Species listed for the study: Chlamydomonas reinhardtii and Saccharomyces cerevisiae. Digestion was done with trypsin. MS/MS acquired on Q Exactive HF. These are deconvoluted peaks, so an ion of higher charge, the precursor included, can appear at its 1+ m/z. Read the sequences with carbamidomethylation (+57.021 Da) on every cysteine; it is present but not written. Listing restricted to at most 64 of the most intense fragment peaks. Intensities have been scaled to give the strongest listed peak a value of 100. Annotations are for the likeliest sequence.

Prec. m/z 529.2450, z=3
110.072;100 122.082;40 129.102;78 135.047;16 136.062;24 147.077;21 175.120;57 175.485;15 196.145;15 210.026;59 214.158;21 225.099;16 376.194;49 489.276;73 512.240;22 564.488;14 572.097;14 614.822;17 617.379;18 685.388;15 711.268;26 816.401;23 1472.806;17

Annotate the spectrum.
mz,ion
110.07,immonium H
489.28,y4
175.12,y1
376.19,y3
711.27,b6
617.38,y5
225.10,b2

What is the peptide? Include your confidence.
  HSNEQDEEKISNR, very high, 99%